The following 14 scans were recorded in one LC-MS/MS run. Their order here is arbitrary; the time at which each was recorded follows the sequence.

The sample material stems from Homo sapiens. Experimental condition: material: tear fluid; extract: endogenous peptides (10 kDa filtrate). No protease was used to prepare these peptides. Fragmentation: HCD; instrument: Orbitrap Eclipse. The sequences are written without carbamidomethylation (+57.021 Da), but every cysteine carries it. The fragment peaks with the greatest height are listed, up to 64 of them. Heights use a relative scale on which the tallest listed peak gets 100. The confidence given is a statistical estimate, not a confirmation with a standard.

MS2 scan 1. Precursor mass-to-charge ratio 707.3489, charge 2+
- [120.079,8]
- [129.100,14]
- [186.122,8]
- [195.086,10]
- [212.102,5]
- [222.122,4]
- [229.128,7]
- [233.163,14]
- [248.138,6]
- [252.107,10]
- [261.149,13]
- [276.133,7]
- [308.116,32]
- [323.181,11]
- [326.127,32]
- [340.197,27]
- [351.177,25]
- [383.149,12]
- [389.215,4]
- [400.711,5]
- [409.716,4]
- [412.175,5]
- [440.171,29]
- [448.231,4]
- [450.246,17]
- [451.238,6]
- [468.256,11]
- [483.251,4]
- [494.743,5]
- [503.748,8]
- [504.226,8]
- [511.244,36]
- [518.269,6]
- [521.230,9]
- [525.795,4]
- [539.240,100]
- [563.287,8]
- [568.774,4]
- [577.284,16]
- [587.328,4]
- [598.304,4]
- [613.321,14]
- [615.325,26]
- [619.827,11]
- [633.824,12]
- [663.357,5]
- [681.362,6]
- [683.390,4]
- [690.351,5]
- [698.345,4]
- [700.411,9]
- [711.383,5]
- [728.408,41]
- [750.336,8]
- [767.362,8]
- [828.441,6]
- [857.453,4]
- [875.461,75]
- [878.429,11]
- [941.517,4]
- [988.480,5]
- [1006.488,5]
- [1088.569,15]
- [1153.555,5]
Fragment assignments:
875.461: y8
1088.569: y11 +GGV
613.321: y12^2 +H
326.127: b3 +GMH
383.149: b4 +G
440.171: b5 +G
539.240: b6 +V
750.336: b9 +PGG
878.429: b10 +K
1006.488: b11 +Q
503.748: b11^2
1153.555: b12 +F
577.284: b12^2
633.824: b13^2 +I
857.453: y8-H2O
308.116: b3-H2O
521.230: b6-H2O
988.480: b11-H2O
494.743: b11-H2O^2
568.774: b12-NH3^2
412.175: a5
511.244: a6
698.345: p-H2O^2
186.122: internal GK
195.086: internal HG
212.102: internal PGG
248.138: internal QF-CO
252.107: internal HGG
276.133: internal QF
340.197: internal PGGK
351.177: internal HGGV
468.256: internal PGGKQ
615.325: internal PGGKQF
120.079: imm(F)
Call: GMHGGVPGGKQFIE (confidence 99%)
RT: 36.4 min

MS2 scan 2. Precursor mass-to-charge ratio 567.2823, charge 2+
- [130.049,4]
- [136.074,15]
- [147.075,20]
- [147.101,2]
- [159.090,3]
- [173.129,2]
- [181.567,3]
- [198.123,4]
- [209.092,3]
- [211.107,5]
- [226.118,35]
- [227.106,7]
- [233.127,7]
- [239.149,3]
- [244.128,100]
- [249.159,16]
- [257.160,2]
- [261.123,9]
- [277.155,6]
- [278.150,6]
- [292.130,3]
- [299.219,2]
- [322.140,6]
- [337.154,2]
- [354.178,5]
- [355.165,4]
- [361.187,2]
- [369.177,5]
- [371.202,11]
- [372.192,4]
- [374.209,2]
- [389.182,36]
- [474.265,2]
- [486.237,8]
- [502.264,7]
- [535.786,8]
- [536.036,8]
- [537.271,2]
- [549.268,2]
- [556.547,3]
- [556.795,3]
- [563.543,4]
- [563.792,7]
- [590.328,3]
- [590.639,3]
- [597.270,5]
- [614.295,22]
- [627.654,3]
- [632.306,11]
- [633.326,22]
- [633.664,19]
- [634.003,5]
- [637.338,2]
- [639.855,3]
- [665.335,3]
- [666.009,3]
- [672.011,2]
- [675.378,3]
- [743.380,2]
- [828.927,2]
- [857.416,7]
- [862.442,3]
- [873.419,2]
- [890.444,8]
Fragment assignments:
147.075: y1 +Q
244.128: y2 +P
372.192: y3 +Q
632.306: y5 +PY
857.416: y7 +PQ
277.155: b2 +LY
374.209: b3 +P
502.264: b4 +Q
890.444: b7 +PYQ
130.049: y1-NH3
226.118: y2-H2O
227.106: y2-NH3
354.178: y3-H2O
355.165: y3-NH3
873.419: b7-NH3
249.159: a2
862.442: a7
233.127: internal YP-CO
261.123: internal YP
292.130: internal YQ
389.182: internal YPQ
486.237: internal YPQP
614.295: internal PQPYQ
136.074: imm(Y)
Call: LYPQPYQPQ (confidence 99%)
RT: 45.1 min

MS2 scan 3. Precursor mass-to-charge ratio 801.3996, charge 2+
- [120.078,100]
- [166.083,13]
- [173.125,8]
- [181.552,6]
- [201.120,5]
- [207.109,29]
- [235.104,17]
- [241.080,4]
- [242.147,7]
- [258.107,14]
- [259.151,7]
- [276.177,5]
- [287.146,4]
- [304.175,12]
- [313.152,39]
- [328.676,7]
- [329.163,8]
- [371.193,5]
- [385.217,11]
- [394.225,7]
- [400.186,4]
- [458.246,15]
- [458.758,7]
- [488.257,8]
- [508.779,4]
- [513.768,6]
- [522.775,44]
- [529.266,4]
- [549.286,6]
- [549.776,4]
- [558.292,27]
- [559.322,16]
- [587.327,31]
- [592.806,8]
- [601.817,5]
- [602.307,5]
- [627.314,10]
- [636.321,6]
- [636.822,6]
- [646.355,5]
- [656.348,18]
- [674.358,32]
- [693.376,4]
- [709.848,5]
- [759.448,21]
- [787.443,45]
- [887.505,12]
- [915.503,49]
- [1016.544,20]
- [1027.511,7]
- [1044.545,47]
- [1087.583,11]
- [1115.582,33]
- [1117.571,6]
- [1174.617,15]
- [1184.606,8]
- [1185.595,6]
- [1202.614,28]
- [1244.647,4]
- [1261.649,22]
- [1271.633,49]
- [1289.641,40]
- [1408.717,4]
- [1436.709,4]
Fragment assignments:
166.083: y1 +F
313.152: y2 +F
400.186: y3 +S
304.175: b2 +RF
488.257: b4 +PS
587.327: b5 +V
674.358: b6 +S
787.443: b7 +L
394.225: b7^2
915.503: b8 +Q
1044.545: b9 +E
522.775: b9^2
1115.582: b10 +A
558.292: b10^2
1202.614: b11 +S
601.817: b11^2
1289.641: b12 +S
1436.709: b13 +F
287.146: b2-NH3
656.348: b6-H2O
385.217: b7-H2O^2
1027.511: b9-NH3
513.768: b9-H2O^2
549.286: b10-H2O^2
549.776: b10-NH3^2
1184.606: b11-H2O
1185.595: b11-NH3
592.806: b11-H2O^2
1271.633: b12-H2O
636.321: b12-H2O^2
709.848: b13-H2O^2
276.177: a2
759.448: a7
887.505: a8
1016.544: a9
1087.583: a10
1174.617: a11
1261.649: a12
1408.717: a13
235.104: internal SF
242.147: internal LQ
258.107: internal QE
371.193: internal LQE
120.078: imm(F)
636.822: b12-H2O^2 isotope
Call: RFPSVSLQEASSFF (confidence 99%)
RT: 73.9 min

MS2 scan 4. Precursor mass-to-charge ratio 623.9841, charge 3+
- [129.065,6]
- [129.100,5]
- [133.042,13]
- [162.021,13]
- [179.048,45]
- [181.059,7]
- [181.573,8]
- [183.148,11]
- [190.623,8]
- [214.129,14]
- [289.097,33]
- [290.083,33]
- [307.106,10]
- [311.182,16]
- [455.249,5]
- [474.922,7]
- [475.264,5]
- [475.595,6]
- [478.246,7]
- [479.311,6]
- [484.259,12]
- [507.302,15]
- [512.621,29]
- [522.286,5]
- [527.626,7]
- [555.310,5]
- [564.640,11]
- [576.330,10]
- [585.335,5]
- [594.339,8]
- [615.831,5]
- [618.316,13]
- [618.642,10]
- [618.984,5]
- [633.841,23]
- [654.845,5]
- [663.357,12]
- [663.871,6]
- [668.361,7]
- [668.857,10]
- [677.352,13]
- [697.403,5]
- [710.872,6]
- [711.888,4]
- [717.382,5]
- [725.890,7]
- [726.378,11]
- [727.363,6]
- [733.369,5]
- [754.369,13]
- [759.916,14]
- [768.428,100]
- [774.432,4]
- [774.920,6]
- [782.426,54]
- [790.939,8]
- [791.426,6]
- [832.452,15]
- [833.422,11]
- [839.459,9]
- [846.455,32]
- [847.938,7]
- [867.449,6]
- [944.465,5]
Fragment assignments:
179.048: y1 +C
307.106: y2 +Q
214.129: b2 +RG
311.182: b3 +P
507.302: b5 +PV
594.339: b6 +S
754.369: b7 +C
867.449: b8 +I
576.330: b10^2 +KR
633.841: b11^2 +D
677.352: b12^2 +S
725.890: b13^2 +P
782.426: b14^2 +I
846.455: b15^2 +Q
289.097: y2-H2O
290.083: y2-NH3
668.361: b12-H2O^2
717.382: b13-NH3^2
479.311: a5
839.459: a8
618.316: p-NH3^3
133.042: imm(C(cam))
668.857: b12-H2O^2 isotope
Call: RGPPVSCIKRDSPIQC (confidence 99%)
RT: 33.1 min

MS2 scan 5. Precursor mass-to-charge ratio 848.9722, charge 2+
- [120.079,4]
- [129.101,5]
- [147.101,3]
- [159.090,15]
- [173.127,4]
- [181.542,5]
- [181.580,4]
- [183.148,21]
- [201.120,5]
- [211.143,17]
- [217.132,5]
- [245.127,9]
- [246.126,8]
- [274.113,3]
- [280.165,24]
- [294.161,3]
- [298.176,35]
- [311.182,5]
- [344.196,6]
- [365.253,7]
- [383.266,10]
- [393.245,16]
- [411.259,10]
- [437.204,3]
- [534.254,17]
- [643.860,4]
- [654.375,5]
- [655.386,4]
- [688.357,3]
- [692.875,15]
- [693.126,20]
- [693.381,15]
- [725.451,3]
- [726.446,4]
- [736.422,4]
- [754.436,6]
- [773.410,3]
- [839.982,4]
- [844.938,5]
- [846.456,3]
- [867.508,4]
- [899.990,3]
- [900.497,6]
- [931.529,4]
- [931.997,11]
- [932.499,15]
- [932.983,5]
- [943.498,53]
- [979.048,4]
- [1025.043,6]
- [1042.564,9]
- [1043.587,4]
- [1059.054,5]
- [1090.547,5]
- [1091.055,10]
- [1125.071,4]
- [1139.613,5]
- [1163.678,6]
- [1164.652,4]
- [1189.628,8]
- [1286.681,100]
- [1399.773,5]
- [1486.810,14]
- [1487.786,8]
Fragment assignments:
437.204: y4
534.254: y5 +P
846.456: y8 +GRV
943.498: y9 +P
1042.564: y10 +V
1189.628: y11 +F
1286.681: y12 +P
643.860: y12^2
1399.773: y13 +L
1486.810: y14 +S
211.143: b2 +PL
298.176: b3 +S
411.259: b4 +L
655.386: b6 +PF
754.436: b7 +V
1163.678: b11
280.165: b3-H2O
393.245: b4-H2O
183.148: a2
383.266: a4
839.982: p-H2O^2
217.132: internal PF-CO
245.127: internal PF
311.182: internal PGR
344.196: internal PFV
654.375: internal PFVPGR
120.079: imm(F)
Call: PLSLPFVPGRVPPSSF (confidence 99%)
RT: 73.1 min

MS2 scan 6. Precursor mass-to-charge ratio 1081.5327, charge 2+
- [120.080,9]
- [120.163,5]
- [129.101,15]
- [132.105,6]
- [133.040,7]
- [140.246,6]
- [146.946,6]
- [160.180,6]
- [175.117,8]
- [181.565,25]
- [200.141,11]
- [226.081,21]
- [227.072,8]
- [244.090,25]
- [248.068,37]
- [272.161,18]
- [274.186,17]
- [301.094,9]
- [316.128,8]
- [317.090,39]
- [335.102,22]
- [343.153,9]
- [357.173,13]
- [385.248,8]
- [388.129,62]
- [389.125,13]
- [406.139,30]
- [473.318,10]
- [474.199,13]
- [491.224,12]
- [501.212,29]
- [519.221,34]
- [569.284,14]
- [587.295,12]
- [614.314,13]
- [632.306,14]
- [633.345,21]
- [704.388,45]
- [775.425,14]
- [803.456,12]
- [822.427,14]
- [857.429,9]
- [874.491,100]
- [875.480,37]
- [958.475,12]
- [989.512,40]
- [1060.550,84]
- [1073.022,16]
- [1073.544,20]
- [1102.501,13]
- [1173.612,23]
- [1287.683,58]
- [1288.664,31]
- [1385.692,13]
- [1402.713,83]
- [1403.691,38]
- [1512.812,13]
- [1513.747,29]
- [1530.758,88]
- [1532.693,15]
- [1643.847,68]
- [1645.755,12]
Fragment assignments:
274.186: y2 +RV
473.318: y4 +AK
633.345: y5 +C
704.388: y6 +A
803.456: y7 +V
874.491: y8 +A
989.512: y9 +D
1060.550: y10 +A
1287.683: y12 +NI
1402.713: y13 +D
1530.758: y14 +Q
1643.847: y15 +L
822.427: y15^2
248.068: b2 +SC
335.102: b3 +S
406.139: b4 +A
519.221: b5 +L
632.306: b6 +L
1102.501: b10
385.248: y3-NH3
1385.692: y13-NH3
1513.747: y14-NH3
317.090: b3-H2O
388.129: b4-H2O
501.212: b5-H2O
491.224: a5
1073.022: p-NH3^2
200.141: internal AK
244.090: internal QD
272.161: internal SAL
357.173: internal LQD
Call: SCSALLQDNIADAVACAKRV (confidence 99%)
RT: 62.9 min

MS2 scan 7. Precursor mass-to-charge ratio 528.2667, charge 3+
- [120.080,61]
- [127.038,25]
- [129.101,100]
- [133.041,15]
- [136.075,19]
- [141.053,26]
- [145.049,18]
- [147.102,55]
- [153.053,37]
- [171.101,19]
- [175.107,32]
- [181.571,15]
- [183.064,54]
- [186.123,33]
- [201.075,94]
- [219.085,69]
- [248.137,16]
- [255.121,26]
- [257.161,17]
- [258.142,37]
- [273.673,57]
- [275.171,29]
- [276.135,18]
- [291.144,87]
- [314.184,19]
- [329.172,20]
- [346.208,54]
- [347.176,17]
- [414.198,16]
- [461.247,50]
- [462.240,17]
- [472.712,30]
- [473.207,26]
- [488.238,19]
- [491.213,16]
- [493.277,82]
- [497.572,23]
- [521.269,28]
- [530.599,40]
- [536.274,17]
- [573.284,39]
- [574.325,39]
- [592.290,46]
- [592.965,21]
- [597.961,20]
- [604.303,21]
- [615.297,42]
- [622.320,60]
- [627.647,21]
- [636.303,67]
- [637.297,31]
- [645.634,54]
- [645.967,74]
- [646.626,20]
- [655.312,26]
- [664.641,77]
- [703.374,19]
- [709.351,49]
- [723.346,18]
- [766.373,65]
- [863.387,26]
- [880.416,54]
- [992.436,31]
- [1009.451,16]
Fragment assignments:
275.171: y2 +QK
346.208: y3 +A
493.277: y4 +F
622.320: y5 +E
709.351: y6 +S
766.373: y7 +G
880.416: y8 +N
1009.451: y9 +E
186.123: b2 +GK
314.184: b3 +Q
461.247: b4 +F
574.325: b5 +I
703.374: b6 +E
129.101: y1-H2O
257.161: y2-H2O
258.142: y2-NH3
604.303: y5-H2O
863.387: y8-NH3
992.436: y9-NH3
414.198: internal IENG
120.080: imm(F)
Call: GKQFIENGSEFAQK (confidence 99%)
RT: 35.0 min

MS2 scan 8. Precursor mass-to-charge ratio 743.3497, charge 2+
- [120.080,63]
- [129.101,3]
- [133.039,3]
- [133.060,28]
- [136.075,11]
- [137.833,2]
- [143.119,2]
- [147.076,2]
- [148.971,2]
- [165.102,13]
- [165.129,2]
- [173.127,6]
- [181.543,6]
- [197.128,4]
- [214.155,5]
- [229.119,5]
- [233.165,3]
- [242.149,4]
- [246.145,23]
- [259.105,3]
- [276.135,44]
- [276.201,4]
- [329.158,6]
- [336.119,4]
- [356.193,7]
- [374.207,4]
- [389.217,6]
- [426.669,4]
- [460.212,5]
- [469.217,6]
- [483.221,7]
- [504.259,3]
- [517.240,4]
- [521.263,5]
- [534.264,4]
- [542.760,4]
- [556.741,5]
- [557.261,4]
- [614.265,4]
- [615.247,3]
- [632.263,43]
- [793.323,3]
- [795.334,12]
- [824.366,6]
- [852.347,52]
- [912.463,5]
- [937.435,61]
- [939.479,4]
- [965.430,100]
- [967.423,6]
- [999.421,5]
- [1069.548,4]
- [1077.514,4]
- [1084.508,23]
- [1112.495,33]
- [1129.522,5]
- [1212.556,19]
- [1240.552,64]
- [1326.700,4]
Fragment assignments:
133.060: y1 +N
246.145: y2 +I
374.207: y3 +Q
521.263: y4 +F
329.158: b3 +GDR
517.240: b5 +ST
632.263: b6 +D
795.334: b7 +Y
852.347: b8 +G
965.430: b9 +I
483.221: b9^2
1112.495: b10 +F
1240.552: b11 +Q
229.119: y2-NH3
356.193: y3-H2O
614.265: b6-H2O
615.247: b6-NH3
937.435: a9
1084.508: a10
1212.556: a11
214.155: internal QI-CO
242.149: internal QI
276.135: internal FQ
336.119: internal DYG
389.217: internal IFQ
460.212: internal DRST
120.080: imm(F)
136.075: imm(Y)
Call: GDRSTDYGIFQIN (confidence 99%)
RT: 58.7 min

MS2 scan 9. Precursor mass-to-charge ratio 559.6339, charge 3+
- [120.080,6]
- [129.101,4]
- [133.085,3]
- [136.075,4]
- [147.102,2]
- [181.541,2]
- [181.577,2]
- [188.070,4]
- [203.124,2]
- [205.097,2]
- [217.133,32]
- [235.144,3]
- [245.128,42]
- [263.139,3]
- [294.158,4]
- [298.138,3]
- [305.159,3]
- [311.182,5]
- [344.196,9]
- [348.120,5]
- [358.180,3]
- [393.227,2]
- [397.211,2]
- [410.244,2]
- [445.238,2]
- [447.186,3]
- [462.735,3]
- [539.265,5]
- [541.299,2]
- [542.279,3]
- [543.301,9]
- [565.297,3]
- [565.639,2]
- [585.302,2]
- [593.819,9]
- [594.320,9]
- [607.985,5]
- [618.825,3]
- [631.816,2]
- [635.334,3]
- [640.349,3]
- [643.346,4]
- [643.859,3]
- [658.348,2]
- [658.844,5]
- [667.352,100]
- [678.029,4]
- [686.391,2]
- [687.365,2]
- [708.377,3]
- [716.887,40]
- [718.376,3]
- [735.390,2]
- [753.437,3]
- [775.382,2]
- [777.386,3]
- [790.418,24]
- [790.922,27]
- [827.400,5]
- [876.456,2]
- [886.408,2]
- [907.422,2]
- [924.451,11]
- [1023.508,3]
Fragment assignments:
827.400: y7
924.451: y8 +P
462.735: y8^2
618.825: y11^2 +GRV
667.352: y12^2 +P
445.238: y12^3
716.887: y13^2 +V
790.418: y14^2 +F
245.128: b2 +PF
344.196: b3 +V
753.437: b7
305.159: y2-NH3
539.265: y4-NH3
907.422: y8-NH3
658.348: y12-H2O^2
658.844: y12-NH3^2
708.377: y13-NH3^2
217.133: a2
311.182: internal PGR
120.080: imm(F)
790.922: y14^2 isotope
Call: PFVPGRVPPSSFSRF (confidence 99%)
RT: 53.9 min

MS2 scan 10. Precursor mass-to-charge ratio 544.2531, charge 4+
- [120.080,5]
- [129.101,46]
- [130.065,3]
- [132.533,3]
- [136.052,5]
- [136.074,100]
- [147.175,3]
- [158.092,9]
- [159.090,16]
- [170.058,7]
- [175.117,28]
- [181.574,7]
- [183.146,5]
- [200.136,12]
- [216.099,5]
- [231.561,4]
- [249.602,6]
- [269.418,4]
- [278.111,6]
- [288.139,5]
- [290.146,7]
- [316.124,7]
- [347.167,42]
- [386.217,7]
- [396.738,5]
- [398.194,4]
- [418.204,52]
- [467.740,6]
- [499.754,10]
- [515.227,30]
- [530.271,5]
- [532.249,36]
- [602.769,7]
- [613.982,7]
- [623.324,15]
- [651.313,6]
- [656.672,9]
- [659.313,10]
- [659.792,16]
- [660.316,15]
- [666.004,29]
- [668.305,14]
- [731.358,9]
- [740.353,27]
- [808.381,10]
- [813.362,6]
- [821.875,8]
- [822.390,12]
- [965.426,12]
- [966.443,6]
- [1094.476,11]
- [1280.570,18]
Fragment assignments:
175.117: y1 +R
290.146: y2 +D
347.167: y3 +G
418.204: y4 +A
532.249: y5 +N
200.136: b2 +AK
386.217: b3 +W
659.313: b6 +ESG
822.390: b7 +Y
740.353: b13^2
821.875: b14^2 +Y
158.092: y1-NH3
515.227: y5-NH3
668.305: y12-NH3^2
731.358: b13-H2O^2
813.362: b14-NH3^2
216.099: internal NT
278.111: internal YN
136.074: imm(Y)
159.090: imm(W)
Call: AKWESGYNTRATNYNAGDR (confidence 99%)
RT: 31.2 min

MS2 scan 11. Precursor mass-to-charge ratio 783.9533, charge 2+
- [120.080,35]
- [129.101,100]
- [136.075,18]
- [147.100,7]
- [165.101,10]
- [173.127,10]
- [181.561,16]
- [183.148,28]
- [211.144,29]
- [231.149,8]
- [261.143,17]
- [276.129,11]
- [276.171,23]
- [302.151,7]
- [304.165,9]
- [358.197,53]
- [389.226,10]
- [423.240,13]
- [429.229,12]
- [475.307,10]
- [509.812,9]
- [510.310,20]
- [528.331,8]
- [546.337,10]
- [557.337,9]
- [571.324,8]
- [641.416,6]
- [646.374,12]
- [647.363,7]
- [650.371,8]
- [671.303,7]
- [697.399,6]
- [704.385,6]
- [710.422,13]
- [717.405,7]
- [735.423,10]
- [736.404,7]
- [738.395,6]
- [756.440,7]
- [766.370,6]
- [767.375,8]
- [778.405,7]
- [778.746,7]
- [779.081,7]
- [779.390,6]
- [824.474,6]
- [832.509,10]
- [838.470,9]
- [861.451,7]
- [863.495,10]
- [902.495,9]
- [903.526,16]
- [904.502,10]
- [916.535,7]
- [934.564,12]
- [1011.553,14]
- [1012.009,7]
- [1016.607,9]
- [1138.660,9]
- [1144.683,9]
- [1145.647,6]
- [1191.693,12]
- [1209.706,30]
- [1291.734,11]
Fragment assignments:
261.143: y2 +LE
358.197: y3 +P
429.229: y4 +A
557.337: y5 +K
704.385: y6 +F
903.526: y8 +AK
1016.607: y9 +L
1144.683: y10 +Q
1291.734: y11 +F
646.374: y11^2
276.171: b2 +FK
423.240: b3 +F
735.423: b6 +QLA
1138.660: b9 +KFK
1209.706: b10 +A
710.422: b12^2 +PL
647.363: b5-NH3
717.405: b6-H2O
1191.693: b10-H2O
120.080: imm(F)
Call: FKFQLAKFKAPLE (confidence 99%)
RT: 56.3 min

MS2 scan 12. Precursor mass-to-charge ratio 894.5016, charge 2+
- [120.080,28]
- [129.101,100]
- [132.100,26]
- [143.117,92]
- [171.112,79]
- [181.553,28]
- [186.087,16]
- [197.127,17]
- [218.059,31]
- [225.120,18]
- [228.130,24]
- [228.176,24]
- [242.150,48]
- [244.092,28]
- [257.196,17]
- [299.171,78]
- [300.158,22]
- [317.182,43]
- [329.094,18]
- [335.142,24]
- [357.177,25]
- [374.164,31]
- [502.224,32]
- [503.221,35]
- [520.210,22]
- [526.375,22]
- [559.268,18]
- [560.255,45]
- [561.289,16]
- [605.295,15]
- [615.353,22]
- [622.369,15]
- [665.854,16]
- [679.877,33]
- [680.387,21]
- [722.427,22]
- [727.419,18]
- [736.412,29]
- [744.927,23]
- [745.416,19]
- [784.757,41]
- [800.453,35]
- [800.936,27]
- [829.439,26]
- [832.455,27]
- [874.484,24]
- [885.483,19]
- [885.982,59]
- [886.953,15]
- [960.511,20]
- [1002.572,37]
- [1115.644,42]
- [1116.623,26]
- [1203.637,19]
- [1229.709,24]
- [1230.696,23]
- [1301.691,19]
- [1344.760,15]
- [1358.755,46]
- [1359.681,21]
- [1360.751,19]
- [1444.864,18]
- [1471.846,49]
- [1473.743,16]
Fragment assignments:
132.100: y1 +L
317.182: y3 +QG
171.112: b2 +AV
526.375: b5 +VKK
1002.572: b10
1115.644: b11 +L
1229.709: b12 +N
615.353: b12^2
1358.755: b13 +E
679.877: b13^2
1471.846: b14 +L
736.412: b14^2
800.453: b15^2 +Q
299.171: y3-H2O
300.158: y3-NH3
800.936: y15-NH3^2
727.419: b14-H2O^2
143.117: a2
885.483: p-H2O^2
885.982: p-NH3^2
357.177: internal LNE
120.080: imm(F)
Call: AVVKKGGSFQLNELQGL (confidence 99%)
RT: 53.9 min

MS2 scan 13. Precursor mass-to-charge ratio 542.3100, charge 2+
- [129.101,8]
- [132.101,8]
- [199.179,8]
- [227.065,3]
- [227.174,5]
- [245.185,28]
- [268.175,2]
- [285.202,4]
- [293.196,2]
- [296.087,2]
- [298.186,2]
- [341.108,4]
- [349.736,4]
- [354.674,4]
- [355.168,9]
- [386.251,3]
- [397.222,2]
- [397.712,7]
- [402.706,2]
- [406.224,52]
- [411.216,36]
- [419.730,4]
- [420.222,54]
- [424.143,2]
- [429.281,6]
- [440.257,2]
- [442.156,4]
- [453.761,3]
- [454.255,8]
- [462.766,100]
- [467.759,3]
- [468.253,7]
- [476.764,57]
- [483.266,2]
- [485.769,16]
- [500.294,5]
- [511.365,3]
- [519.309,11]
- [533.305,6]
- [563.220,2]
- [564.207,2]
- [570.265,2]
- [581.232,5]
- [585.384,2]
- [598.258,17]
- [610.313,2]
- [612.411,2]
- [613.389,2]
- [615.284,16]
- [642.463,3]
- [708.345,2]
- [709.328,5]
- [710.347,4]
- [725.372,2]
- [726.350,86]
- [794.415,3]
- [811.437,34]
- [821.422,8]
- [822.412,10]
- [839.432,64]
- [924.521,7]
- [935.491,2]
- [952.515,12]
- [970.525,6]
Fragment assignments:
132.101: y1 +I
245.185: y2 +I
642.463: y5 +RKI
429.281: y7^2 +NT
227.065: b2 +[Gln->pyro-Glu]-QD
341.108: b3 +N
442.156: b4 +T
598.258: b5 +R
726.350: b6 +K
839.432: b7 +I
420.222: b7^2
952.515: b8 +I
476.764: b8^2
227.174: y2-H2O
424.143: b4-H2O
581.232: b5-NH3
708.345: b6-H2O
709.328: b6-NH3
354.674: b6-H2O^2
355.168: b6-NH3^2
821.422: b7-H2O
822.412: b7-NH3
411.216: b7-H2O^2
935.491: b8-NH3
467.759: b8-H2O^2
468.253: b8-NH3^2
570.265: a5
811.437: a7
924.521: a8
533.305: p-H2O^2
285.202: internal RK
386.251: internal TRK
500.294: internal NTRK
Call: [Gln->pyro-Glu]-QDNTRKIII (confidence 99%)
RT: 41.4 min

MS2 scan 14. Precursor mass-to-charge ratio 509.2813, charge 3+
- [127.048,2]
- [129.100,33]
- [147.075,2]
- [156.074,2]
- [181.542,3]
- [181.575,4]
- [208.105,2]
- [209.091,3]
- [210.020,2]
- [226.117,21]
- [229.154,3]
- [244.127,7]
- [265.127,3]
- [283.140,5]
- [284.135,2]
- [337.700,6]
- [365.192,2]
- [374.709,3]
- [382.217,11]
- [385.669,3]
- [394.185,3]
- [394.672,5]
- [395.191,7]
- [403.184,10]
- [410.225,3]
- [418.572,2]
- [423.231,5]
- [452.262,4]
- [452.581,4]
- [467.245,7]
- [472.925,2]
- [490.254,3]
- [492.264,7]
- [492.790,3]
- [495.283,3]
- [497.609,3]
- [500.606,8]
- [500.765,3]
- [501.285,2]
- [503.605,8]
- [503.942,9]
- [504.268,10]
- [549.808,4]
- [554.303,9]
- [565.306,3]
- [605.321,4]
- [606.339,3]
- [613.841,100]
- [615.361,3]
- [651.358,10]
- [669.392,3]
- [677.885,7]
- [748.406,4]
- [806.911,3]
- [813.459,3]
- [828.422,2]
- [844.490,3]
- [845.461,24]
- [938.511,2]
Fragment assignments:
147.075: y1 +Q
244.127: y2 +P
554.303: y5 +PGR
651.358: y6 +P
748.406: y7 +P
374.709: y7^2
845.461: y8 +P
423.231: y8^2
501.285: y9^2 +R
565.306: y10^2 +Q
613.841: y11^2 +P
677.885: y12^2 +K
452.262: y12^3
226.117: y2-H2O
382.217: y3-H2O
828.422: y8-NH3
605.321: y11-NH3^2
283.140: b3-NH3
503.605: p-NH3^3
503.942: p-NH3^3 isotope
Call: GNKPQRPPPPGRPQ (confidence 99%)
RT: 17.7 min